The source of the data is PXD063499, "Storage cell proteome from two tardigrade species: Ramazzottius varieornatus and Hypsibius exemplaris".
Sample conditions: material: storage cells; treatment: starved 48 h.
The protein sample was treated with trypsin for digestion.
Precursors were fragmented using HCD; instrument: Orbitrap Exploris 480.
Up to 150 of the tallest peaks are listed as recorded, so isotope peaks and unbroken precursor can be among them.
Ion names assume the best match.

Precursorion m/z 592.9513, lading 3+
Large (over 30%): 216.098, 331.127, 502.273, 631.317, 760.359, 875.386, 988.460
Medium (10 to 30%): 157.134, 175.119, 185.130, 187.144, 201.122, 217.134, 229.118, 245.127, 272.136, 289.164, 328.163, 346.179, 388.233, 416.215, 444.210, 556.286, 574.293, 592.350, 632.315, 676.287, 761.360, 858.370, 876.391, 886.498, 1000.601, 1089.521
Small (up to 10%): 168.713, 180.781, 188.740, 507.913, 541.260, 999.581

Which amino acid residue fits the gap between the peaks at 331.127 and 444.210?
Observed difference: 113.083. Matching residue: leucine or isoleucine (L/I). Residue mass: 113.084.

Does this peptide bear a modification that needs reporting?
No, there is none to report.

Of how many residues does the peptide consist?
The peptide is 15 residues long.

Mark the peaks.
175.12 = y1, 289.16 = y2, 388.23 = y3, 502.27 = y4, 631.32 = y5, 760.36 = y6, 875.39 = y7, 1089.52 = y9, 216.10 = b2, 331.13 = b3, 444.21 = b4, 541.26 = b5, 272.14 = y2-NH3, 416.22 = a4, 201.12 = int. DI-CO, 217.13 = int. PF-CO, 229.12 = int. DI, 245.13 = int. PF, 328.16 = int. NVN, 346.18 = int. PFT, 632.32 = y5 13C, 761.36 = y6 13C, 876.39 = y7 13C

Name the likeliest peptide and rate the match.
SQDIPFTLDEENVNR [99%]

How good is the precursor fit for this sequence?
The deviation from the calculated m/z of 592.9515 is -0.3 ppm.